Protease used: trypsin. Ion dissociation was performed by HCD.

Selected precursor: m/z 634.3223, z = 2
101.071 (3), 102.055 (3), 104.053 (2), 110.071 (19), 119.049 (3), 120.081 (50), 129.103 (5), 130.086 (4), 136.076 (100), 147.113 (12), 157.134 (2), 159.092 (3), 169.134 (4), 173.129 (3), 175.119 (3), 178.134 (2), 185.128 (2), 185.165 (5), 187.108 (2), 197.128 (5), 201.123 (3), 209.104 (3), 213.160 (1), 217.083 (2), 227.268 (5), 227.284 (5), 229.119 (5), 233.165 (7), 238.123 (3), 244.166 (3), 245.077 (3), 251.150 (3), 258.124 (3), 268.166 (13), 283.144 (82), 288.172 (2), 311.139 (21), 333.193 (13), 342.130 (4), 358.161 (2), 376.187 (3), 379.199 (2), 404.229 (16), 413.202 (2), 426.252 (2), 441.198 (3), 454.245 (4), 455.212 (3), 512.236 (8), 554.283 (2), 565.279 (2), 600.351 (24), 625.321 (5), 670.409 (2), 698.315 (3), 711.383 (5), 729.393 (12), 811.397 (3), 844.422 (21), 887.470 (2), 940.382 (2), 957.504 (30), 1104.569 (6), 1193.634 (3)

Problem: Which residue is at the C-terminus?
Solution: That is lysine (K).

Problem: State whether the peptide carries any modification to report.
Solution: Modifications to report: none.

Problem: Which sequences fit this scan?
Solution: YFLDEPVAWK (high)

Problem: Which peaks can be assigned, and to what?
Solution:
- imm. E, 102.055
- imm. F, 120.081
- y1-H2O, 129.103
- y1-NH3, 130.086
- imm. Y, 136.076
- y1, 147.113
- imm. W, 159.092
- int PV-CO, 169.134
- int PV, 197.128
- int LD-CO, 201.123
- int DE-CO, 217.083
- int LD, 229.119
- int DE, 245.077
- int AW, 258.124
- int PVA, 268.166
- a2, 283.144
- b2, 311.139
- y2, 333.193
- int DEP, 342.130
- int LDE, 358.161
- int FLD, 376.187
- y3, 404.229
- int DEPV, 441.198
- int PVAW, 454.245
- int LDEP, 455.212
- y5, 600.351
- p-H2O^2, 625.321
- y6-H2O, 711.383
- y6, 729.393
- y7, 844.422
- y8, 957.504
- y9, 1104.569

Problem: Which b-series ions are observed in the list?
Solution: b2.